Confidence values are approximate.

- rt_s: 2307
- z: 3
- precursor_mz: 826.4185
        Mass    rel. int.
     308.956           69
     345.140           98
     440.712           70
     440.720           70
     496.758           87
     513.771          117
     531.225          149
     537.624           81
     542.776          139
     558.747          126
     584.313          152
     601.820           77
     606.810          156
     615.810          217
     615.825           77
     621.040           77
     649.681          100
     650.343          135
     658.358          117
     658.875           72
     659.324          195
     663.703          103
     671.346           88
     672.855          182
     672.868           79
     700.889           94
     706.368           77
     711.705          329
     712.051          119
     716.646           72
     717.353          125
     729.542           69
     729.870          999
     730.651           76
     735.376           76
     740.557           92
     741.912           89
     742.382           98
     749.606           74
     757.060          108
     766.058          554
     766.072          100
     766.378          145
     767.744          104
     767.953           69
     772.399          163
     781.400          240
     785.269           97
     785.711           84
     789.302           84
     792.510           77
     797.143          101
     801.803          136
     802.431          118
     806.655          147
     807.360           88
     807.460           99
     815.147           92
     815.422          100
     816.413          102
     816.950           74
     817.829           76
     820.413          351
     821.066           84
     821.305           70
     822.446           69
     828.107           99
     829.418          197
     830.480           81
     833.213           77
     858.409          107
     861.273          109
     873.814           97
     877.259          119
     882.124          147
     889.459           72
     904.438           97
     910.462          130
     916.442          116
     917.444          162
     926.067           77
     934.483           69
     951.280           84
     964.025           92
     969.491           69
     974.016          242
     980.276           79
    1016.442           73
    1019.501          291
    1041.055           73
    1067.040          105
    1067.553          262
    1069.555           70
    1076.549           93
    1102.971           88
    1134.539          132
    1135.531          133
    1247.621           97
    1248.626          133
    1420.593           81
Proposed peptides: {"(+42.01)-AGRSAVSASSKWLDGFRKWYY": "99%"}
Monoisotopic mass: 2476.2288 Da | Share of listed intensity explained: 37% | Source protein: Cytochrome b-c1 complex subunit 7 (Uqcrb, Q9D855) | Protein's organism: Mus musculus | Observed mass: 2476.234 Da
Assignments:
345.140,y2 +YY
531.225,y3 +W
659.324,y4 +K
815.422,y5 +R
1019.501,y7 +GF
1134.539,y8 +D
1247.621,y9 +L
717.353,y10++ +W
781.400,y11++ +K
584.313,b6
671.346,b7 +S
742.382,b8 +A
829.418,b9 +S
916.442,b10 +S
615.810,b12++ +KW
729.870,b14++ +LD
974.016,b18++
1067.040,b19++ +W
772.399,y11-H2O++
816.413,y12-NH3++
513.771,b11-H2O++
606.810,b12-H2O++
820.413,prec-H2O+++
1248.626,y9 isotope

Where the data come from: The sample material stems from Mus musculus. Sample details: material: kidney; extract: endogenous peptide extract. Keep in mind that nobody digested this sample with a protease before measuring it. These spectra were measured on timsTOF HT.